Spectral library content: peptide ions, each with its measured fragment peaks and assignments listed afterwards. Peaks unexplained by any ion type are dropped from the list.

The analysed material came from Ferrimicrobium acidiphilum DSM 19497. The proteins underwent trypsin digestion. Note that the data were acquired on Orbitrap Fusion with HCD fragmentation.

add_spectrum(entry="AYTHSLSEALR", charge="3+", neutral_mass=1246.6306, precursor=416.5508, x=[136.08, 175.12, 207.11, 239.11, 359.24, 447.74, 456.75, 488.28, 498.27, 507.27, 575.32, 688.40, 757.41, 775.43], rel=[600, 269, 375, 415, 291, 209, 309, 327, 188, 260, 552, 302, 231, 1000], annotation=["Imm-Y", "y1", "a2", "internal TH", "y3", "y8-H2O^2", "y8^2", "y4", "y9-H2O^2", "y9^2", "y5", "y6", "y7-H2O", "y7"])
Assignment confidence: almost certain, 99%

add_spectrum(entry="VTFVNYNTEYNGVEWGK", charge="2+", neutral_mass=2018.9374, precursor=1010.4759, x=[173.13, 249.12, 330.18, 348.19, 390.22, 519.26, 675.36, 789.39, 952.45, 1081.49, 1182.54, 1296.59, 1459.64, 1573.69], rel=[282, 257, 833, 288, 451, 663, 325, 355, 652, 430, 585, 1000, 633, 946], annotation=["a2", "internal TF", "b3-H2O", "b3", "y3", "y4", "y6", "y7", "y8", "y9", "y10", "y11", "y12", "y13"])
Assignment confidence: almost certain, 99%

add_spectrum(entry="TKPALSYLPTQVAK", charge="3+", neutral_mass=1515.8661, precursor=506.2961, x=[129.10, 136.08, 169.10, 230.15, 282.18, 309.16, 317.22, 322.19, 327.17, 369.21, 372.21, 378.74, 381.21, 398.24, 426.24, 445.28, 497.27, 511.32, 532.28, 546.33, 580.34, 598.36, 625.37, 643.38, 733.42, 743.41, 756.46, 761.42, 874.50, 919.53], rel=[67, 135, 31, 26, 38, 32, 15, 225, 62, 23, 17, 25, 21, 22, 63, 27, 45, 21, 57, 75, 43, 101, 62, 1000, 24, 72, 80, 353, 40, 24], annotation=["y1-H2O", "Imm-Y", "internal PA", "b2", "internal PAL", "internal PTQ-H2O", "y3", "y6^2", "internal PTQ", "internal PALS", "b7-H2O^2", "y7^2", "b7^2", "b4", "internal PTQV", "y4", "internal PTQVA", "b5", "internal PALSY", "y5", "b6-H2O", "b6", "y6-H2O", "y6", "a7", "b7-H2O", "y7", "b7", "b8", "y8"])
Assignment confidence: almost certain, 99%

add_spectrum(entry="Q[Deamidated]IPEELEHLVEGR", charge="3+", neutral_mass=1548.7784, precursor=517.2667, x=[175.12, 199.11, 215.14, 225.12, 227.10, 232.14, 243.13, 287.17, 355.70, 356.14, 361.18, 411.22, 420.22, 436.56, 460.25, 469.23, 476.76, 532.28, 541.29, 573.34, 596.80, 598.27, 605.81, 645.33, 645.83, 654.33, 710.39, 735.33, 839.44, 952.52, 1081.56, 1210.62, 1211.61], rel=[14, 36, 455, 41, 49, 55, 68, 13, 43, 64, 54, 15, 12, 959, 159, 38, 23, 52, 132, 118, 72, 55, 188, 25, 34, 1000, 108, 61, 86, 54, 61, 20, 21], annotation=["y1", "internal PE-CO", "a2", "b2-H2O", "internal PE", "y2", "b2", "y5^2", "y6^2", "internal PEE", "y3", "y7-H2O^2", "y7^2", "y11^3", "y4", "b4", "y8^2", "y9-H2O^2", "y9^2", "y5", "y10-H2O^2", "b5", "y10^2", "y11-H2O^2", "y11-H2O^2 isotope", "y11^2", "y6", "internal PEELEH", "y7", "y8", "y9", "y10", "y10 isotope"])
Assignment confidence: almost certain, 98%

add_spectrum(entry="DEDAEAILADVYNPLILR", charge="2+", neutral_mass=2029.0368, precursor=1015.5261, x=[288.20, 360.10, 387.15, 431.14, 542.18, 560.19, 611.42, 613.20, 631.22, 725.47, 744.30, 857.39, 888.53, 928.43, 987.60, 1043.47, 1102.63, 1142.53, 1173.67, 1286.75, 1399.83], rel=[86, 59, 69, 83, 61, 120, 175, 103, 453, 208, 351, 143, 525, 115, 199, 81, 562, 92, 773, 1000, 274], annotation=["y2", "b3", "internal DAEA", "b4", "b5-H2O", "b5", "y5", "b6-H2O", "b6", "y6", "b7", "b8", "y7", "b9", "y8", "b10", "y9", "b11", "y10", "y11", "y12"])
Assignment confidence: almost certain, 99%